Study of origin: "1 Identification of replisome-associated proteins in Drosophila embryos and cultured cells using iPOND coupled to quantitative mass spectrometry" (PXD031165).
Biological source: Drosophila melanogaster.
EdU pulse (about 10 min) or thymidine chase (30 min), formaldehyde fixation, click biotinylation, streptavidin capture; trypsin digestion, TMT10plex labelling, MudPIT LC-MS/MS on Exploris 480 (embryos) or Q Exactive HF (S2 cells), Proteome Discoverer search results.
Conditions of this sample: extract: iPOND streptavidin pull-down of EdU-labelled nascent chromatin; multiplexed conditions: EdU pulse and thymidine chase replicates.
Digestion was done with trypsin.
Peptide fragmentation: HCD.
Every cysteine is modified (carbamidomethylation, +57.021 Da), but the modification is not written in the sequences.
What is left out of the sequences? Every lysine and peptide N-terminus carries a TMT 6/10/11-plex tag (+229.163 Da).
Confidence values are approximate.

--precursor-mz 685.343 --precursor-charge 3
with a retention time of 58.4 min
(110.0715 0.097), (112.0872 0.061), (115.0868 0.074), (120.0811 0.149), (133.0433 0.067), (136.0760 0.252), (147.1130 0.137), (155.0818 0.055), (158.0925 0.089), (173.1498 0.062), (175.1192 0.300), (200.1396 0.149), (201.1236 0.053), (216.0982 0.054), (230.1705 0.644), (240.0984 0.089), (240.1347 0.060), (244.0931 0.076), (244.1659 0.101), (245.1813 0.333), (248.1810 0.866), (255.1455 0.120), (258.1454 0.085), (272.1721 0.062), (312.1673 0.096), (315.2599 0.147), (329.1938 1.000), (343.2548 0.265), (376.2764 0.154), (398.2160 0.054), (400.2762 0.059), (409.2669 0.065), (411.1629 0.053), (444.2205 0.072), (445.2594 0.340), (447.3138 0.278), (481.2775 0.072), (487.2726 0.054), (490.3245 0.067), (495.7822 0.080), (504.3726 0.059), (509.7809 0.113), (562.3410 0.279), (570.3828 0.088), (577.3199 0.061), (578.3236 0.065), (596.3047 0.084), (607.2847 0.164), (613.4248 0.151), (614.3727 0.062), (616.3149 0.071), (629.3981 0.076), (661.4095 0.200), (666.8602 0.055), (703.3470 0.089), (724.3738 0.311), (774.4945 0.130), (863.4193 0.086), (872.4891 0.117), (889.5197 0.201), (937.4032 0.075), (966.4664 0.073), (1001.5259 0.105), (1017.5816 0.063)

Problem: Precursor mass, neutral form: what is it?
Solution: 2053.007 Da [(m/z − 1.00728) × 3].

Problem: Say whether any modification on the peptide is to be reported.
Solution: Yes. Present: deamidation on N12.

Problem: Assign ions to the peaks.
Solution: Imm-R-NH3 = 112.0872, Imm-F = 120.0811, Imm-Y = 136.0760, internal GP = 155.0818, y1-NH3 = 158.0925, y1 = 175.1192, internal SQ = 216.0982, whole tag = 230.1705, internal QD = 244.0931, y2-NH3 = 255.1455, y2 = 272.1721, y3-NH3 = 312.1673, a1 = 315.2599, y3 = 329.1938, b1 = 343.2548, y4 = 444.2205, b5++ = 445.2594, b2 = 490.3245, b6++ = 509.7809, y5 = 607.2847, b3-NH3 = 629.3981, b9++ = 666.8602, b10++ = 724.3738, b12++ = 863.4193, b5-NH3 = 872.4891, b5 = 889.5197, y8 = 937.4032, b6-NH3 = 1001.5259

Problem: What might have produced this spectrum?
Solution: IFRQDEVSQDYN[Deamidated]GPR
Probability correct: 0.99
Competing matches: none

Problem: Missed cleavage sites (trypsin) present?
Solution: Total missed: 1 (after R3).

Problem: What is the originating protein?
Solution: Protein disulfide-isomerase (Q9TWZ1), residues 103 to 117; number of other genes with the same peptide: 1.

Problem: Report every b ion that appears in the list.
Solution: b1, b2, b5, b6, b9, b10 and b12.

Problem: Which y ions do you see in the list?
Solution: y1, y2, y3, y4, y5 and y8.